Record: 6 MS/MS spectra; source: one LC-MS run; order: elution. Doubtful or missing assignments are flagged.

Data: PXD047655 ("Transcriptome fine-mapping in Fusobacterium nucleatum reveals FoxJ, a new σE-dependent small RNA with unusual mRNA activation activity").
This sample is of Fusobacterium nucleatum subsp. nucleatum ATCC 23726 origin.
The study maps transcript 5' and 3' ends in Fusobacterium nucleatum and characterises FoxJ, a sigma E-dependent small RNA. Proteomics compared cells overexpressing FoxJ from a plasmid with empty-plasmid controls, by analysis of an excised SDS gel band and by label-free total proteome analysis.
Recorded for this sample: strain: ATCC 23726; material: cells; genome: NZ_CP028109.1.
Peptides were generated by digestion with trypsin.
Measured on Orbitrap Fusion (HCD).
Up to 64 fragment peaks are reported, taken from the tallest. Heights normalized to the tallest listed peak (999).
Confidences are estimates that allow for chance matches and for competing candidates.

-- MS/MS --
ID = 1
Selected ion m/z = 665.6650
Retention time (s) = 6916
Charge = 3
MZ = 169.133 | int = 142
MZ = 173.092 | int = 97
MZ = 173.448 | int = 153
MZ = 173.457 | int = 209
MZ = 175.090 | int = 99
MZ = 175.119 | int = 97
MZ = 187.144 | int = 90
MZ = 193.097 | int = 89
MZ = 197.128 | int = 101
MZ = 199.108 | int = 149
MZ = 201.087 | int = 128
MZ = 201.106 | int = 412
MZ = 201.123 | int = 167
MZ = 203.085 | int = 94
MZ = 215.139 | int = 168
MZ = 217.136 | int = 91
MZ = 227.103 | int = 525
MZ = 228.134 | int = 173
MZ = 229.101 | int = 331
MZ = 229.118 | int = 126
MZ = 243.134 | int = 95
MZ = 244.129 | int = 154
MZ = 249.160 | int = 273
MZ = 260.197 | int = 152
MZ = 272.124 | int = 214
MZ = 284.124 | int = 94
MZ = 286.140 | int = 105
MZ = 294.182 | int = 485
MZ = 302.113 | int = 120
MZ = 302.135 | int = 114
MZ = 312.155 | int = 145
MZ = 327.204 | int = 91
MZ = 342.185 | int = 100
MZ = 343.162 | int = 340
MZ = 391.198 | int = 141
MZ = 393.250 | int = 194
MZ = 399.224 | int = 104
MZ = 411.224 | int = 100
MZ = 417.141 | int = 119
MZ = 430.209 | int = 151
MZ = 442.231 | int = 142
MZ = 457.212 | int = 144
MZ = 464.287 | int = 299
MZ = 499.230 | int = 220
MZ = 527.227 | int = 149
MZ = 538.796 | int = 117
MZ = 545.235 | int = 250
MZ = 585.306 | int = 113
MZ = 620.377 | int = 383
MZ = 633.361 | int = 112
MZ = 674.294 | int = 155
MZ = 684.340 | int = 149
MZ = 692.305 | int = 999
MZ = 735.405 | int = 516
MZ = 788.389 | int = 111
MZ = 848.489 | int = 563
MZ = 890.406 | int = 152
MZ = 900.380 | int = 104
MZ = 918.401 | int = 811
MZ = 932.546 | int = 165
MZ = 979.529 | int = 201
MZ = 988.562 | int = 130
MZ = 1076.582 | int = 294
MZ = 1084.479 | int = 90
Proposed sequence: KDWDFPEPMLN[+0.9840]GVAVFK isolated at M+1
Conf.: 90%
Other possibilities: nothing close
Modifications: deamidation on N11
Molecular formula: C94H136N20O26S
Theoretical neutral mass: 1992.9655 Da
Observed mass: 1993.973 Da (M+1 peak)
Assignments:
y2 +FK: 294.182
y3 +V: 393.250
y3(2+): 197.128
y4 +A: 464.287
y6 +GV: 620.377
y7 +N[+0.9840]: 735.405
y8 +L: 848.489
y9 +M: 979.529
y10 +P: 1076.582
y10(2+): 538.796
b2 +KD: 244.129
b3 +W: 430.209
b4 +D: 545.235
b5 +F: 692.305
b7 +PE: 918.401
b2-17: 227.103
b4-18: 527.227
b5-18: 674.294
b8-18(2+): 499.230
a7: 890.406
int. PM-28: 201.106
int. LN[+0.9840]-28: 201.123
int. GVA: 228.134
int. PM: 229.101
int. LN[+0.9840]: 229.118
int. N[+0.9840]GV: 272.124
int. LN[+0.9840]G: 286.140
int. DW: 302.113
int. GVAV: 327.204
int. PML: 342.185
int. N[+0.9840]GVA: 343.162
int. DWD: 417.141
int. PMLN[+0.9840]: 457.212

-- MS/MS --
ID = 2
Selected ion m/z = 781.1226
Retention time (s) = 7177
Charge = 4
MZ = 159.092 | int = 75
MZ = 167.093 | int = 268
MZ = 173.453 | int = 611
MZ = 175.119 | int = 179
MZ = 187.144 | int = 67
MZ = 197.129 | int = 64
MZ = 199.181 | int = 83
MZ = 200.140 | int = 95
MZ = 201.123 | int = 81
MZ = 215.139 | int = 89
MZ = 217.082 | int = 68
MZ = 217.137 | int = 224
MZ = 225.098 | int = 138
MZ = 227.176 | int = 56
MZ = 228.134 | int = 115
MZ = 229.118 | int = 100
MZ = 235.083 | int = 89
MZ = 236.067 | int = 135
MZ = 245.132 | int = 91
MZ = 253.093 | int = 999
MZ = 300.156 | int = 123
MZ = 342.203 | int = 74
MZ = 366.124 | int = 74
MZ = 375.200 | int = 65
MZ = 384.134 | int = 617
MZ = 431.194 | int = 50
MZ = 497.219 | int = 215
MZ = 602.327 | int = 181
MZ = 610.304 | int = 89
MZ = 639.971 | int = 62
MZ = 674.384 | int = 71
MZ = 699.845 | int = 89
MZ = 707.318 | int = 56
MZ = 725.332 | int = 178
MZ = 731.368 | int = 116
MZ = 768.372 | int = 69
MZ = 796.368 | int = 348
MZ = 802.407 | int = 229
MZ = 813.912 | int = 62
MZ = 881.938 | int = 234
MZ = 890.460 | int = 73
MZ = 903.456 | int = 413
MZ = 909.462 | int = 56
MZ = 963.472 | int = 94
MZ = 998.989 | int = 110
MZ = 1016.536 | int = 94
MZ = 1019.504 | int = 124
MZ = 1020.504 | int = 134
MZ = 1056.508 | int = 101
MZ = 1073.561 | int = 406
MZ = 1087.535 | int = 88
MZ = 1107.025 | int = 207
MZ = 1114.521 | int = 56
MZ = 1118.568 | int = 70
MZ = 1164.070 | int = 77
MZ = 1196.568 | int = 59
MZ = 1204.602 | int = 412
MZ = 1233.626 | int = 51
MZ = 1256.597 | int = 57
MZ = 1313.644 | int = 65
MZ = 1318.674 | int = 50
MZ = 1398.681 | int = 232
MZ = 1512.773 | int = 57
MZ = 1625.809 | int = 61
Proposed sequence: DHMILDALTDAYHNIH[+57.0215]MGITAENIAER
Conf.: 75%
Other possibilities: another sequence or form (25%)
Observed mass: 3120.461 Da
Assignments:
y1 +R: 175.119
y3 +AE: 375.200
y5 +NI: 602.327
y6 +E: 731.368
y7 +A: 802.407
y8 +T: 903.456
y9 +I: 1016.536
y10 +G: 1073.561
y11 +M: 1204.602
y12 +H[+57.0215]: 1398.681
y12(2+): 699.845
y14 +NI: 1625.809
y15(2+) +H: 881.938
y16(2+) +Y: 963.472
y17(2+) +A: 998.989
y18(2+) +D: 1056.508
y19(2+) +T: 1107.025
y22(2+) +DAL: 1256.597
b2 +DH: 253.093
b3 +M: 384.134
b4 +I: 497.219
b5 +L: 610.304
b6 +D: 725.332
b7 +A: 796.368
b11: 1196.568
b16(3+): 639.971
b2-18: 235.083
b3-18: 366.124
b6-18: 707.318
a2: 225.098
a7: 768.372
int. LT-28: 187.144
int. LT-18: 197.129
int. IL-28: 199.181
int. NI-28: 200.140
int. LD-28: 201.123
int. LT: 215.139
int. TD: 217.082
int. MI-28: 217.137
int. IL: 227.176
int. NI: 228.134
int. LD: 229.118
int. MI: 245.132
int. LDA: 300.156
int. ILD: 342.203

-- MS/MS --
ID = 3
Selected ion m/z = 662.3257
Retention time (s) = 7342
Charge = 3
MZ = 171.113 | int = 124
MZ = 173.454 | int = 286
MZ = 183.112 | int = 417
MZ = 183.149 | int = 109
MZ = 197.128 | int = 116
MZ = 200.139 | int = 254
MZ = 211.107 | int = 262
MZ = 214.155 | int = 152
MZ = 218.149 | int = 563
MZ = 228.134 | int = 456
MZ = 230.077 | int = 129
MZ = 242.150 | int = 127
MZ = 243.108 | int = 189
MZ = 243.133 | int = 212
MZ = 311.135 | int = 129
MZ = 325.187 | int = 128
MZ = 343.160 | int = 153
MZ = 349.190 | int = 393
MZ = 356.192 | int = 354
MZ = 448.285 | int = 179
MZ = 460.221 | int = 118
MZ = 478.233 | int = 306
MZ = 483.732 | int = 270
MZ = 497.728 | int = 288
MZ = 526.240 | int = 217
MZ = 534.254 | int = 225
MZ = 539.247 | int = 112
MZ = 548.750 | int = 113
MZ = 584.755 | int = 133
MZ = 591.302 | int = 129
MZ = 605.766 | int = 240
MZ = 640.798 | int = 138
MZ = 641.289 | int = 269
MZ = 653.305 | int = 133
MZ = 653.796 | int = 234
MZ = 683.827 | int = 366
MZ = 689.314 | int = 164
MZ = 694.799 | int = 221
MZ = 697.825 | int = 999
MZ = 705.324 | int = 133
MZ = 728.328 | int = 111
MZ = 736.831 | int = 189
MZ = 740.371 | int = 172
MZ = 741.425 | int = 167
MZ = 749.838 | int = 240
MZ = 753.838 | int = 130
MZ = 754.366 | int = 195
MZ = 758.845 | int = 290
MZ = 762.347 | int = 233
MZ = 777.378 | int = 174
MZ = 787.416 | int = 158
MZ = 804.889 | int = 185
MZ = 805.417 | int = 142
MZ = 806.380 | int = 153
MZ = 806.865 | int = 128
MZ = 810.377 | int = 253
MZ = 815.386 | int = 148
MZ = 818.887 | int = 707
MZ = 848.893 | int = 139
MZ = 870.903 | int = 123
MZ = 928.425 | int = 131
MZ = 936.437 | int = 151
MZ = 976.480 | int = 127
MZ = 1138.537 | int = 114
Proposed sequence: LNQIGSLTETLDAIEMAK and a calcium ion in place of two protons (+37.947 Da), position not fixed by the fragments
Conf.: 40%
Other possibilities: another sequence or form (60%)
Observed mass: 1983.955 Da
Assignments:
y2 +AK: 218.149
y3 +M: 349.190
y4 +E: 478.233
y7 +DAI: 777.378
y14(2+): 758.845
y15(2+) +I: 815.386
y17(2+) +NQ: 936.437
b2 +LN: 228.134
b3 +Q: 356.192
y4-18: 460.221
y14-18(2+): 749.838
y15-18(2+): 806.380
y16-17(2+): 870.903
b2-17: 211.107
a2: 200.139

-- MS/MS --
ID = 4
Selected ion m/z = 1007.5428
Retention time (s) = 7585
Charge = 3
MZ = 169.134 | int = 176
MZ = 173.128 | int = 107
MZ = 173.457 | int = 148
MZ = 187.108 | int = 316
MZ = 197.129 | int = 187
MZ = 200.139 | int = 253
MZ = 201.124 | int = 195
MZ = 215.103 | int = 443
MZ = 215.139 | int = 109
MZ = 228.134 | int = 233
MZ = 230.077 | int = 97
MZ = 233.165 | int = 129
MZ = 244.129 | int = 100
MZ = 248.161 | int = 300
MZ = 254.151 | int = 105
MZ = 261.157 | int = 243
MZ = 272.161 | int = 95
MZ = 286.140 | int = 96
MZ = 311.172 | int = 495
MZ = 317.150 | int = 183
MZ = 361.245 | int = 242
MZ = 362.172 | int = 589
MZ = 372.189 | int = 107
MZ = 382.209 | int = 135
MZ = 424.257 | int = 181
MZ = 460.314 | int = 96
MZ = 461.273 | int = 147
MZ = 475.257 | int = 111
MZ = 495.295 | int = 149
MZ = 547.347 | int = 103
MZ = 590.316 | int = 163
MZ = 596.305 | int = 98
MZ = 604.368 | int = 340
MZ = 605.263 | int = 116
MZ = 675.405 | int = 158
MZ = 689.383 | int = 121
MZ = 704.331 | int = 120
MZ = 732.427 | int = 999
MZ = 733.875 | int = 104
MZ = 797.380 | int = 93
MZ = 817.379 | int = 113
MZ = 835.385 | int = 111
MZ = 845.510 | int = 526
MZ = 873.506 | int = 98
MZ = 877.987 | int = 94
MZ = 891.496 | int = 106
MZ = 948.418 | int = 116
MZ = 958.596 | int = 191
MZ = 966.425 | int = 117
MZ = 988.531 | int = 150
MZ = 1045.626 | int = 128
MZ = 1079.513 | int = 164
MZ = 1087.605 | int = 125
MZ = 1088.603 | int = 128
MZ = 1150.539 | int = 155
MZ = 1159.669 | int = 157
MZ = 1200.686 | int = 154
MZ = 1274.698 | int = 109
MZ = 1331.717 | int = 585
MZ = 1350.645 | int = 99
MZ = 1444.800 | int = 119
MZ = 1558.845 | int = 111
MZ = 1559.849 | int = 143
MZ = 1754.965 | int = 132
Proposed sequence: EVFIGSDTM[+15.9949]LVAPVTIGDNSLIGAGSVITK
Conf.: 90%
Other possibilities: nothing close
Modifications: oxidation on M9
Molecular formula: C133H222N32O45S
Theoretical neutral mass: 3019.5788 Da
Precursor mass error: +9.2 ppm
Observed mass: 3019.607 Da
Assignments:
y2 +TK: 248.161
y3 +I: 361.245
y4 +V: 460.314
y5 +S: 547.347
y6 +G: 604.368
y7 +A: 675.405
y8 +G: 732.427
y9 +I: 845.510
y10 +L: 958.596
y11 +S: 1045.626
y12 +N: 1159.669
y13 +D: 1274.698
y14 +G: 1331.717
y15 +I: 1444.800
a2: 201.124
int. GSV: 244.129
int. TIG-18: 254.151
int. TIG: 272.161
int. IGD: 286.140

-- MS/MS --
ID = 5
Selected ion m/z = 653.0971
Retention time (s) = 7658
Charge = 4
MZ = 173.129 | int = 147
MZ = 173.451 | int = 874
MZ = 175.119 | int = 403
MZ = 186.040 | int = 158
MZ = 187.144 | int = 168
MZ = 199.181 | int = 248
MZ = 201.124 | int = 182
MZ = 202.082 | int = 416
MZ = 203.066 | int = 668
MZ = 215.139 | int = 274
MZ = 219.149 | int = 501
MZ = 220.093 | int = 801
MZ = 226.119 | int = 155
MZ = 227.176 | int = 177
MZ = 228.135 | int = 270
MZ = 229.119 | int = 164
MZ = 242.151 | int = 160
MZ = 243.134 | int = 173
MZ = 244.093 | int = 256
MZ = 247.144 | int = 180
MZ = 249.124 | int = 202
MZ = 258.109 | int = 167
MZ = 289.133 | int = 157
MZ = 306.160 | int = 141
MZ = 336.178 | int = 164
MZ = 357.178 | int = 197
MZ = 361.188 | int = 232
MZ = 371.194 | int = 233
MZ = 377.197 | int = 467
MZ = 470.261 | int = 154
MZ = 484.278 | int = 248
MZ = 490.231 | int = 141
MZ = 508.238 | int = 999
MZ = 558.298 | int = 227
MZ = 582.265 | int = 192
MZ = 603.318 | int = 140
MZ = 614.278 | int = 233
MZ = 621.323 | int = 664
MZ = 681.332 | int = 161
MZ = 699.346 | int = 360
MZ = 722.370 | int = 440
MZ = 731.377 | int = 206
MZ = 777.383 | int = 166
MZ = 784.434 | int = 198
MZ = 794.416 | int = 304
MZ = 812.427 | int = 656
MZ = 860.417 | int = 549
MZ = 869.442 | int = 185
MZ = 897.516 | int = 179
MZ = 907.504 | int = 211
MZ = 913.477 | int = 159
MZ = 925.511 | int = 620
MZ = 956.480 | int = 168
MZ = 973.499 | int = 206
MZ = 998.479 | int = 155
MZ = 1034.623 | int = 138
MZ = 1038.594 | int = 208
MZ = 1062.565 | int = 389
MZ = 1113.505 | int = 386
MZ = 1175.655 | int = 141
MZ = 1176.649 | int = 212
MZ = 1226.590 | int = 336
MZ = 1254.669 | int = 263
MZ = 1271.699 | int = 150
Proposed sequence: EQGREVLILTDKIDEFTLMAMR isolated at M+1
Conf.: 99%
Other possibilities: nothing close
Modifications: none
Molecular formula: C113H190N30O36S2
Theoretical neutral mass: 2607.3400 Da
Observed mass: 2608.359 Da (M+1 peak)
Assignments:
y1 +R: 175.119
y2 +M: 306.160
y3 +A: 377.197
y4 +M: 508.238
y5 +L: 621.323
y6 +T: 722.370
y7 +F: 869.442
y8 +E: 998.479
y9 +D: 1113.505
y10 +I: 1226.590
b2 +EQ: 258.109
b6: 699.346
b7 +L: 812.427
b8 +I: 925.511
b9 +L: 1038.594
b11 +TD: 1254.669
y2-17: 289.133
y4-18: 490.231
b5-18: 582.265
b6-18: 681.332
b7-18: 794.416
b8-18: 907.504
a7: 784.434
a8: 897.516
int. LT-28: 187.144
int. LI-28: 199.181
int. EV-28: 201.124
int. LT: 215.139
int. LI: 227.176
int. EV: 229.119
int. FT: 249.124

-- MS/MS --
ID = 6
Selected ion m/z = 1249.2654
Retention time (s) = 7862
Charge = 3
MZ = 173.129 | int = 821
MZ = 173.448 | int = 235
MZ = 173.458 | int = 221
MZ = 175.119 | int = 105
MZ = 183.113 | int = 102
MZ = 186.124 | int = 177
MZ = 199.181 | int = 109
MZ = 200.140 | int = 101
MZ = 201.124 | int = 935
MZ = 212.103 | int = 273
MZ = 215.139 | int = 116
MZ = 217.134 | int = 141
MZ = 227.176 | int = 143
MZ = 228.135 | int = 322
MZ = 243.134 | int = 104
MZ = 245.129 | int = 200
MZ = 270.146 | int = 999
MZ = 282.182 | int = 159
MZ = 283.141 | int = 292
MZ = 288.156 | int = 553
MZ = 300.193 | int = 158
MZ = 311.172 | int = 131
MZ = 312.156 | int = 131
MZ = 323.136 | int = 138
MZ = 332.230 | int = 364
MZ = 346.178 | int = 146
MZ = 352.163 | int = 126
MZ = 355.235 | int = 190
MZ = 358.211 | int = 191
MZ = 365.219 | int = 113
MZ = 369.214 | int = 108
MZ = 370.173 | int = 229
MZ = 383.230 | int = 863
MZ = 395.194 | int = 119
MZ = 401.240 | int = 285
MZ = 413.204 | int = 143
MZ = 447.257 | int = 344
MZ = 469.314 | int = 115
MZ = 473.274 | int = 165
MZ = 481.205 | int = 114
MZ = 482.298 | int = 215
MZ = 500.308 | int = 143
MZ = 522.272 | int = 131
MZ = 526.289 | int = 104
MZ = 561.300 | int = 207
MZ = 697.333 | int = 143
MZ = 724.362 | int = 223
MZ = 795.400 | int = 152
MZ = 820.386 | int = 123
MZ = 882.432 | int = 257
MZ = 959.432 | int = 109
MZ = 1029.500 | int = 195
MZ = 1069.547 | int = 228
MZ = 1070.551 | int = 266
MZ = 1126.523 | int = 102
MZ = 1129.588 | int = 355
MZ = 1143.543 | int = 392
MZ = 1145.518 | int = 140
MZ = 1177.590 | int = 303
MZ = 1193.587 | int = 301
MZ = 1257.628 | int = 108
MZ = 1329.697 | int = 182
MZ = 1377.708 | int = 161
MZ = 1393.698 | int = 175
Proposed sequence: TVSIVQPNASPFTGFFFDADYNAINFSAYNN[+0.9840]GKK
Conf.: 85%
Other possibilities: another sequence or form (15%)
Modifications: deamidation on N31
Molecular formula: C173H245N41O53
Theoretical neutral mass: 3744.7736 Da
Precursor mass error: +0.2 ppm
Observed mass: 3744.774 Da
Assignments:
y3 +GKK: 332.230
y4 +N[+0.9840]: 447.257
y5 +N: 561.300
y6 +Y: 724.362
y7 +A: 795.400
y8 +S: 882.432
y9 +F: 1029.500
y10 +N: 1143.543
b2 +TV: 201.124
b3 +S: 288.156
b4 +I: 401.240
b5 +V: 500.308
y10-17: 1126.523
b2-18: 183.113
b3-18: 270.146
b4-18: 383.230
b5-18: 482.298
a2: 173.129
int. GK: 186.124
int. VQ-28: 200.140
int. PN: 212.103
int. PF-28: 217.134
int. VQ: 228.135
int. PF: 245.129
int. VSI-18: 282.182
int. PNA: 283.141
int. VSI: 300.193
int. PFT: 346.178
int. GFF: 352.163
int. PNAS: 370.173
int. FFDA: 481.205
int. PFTGFF: 697.333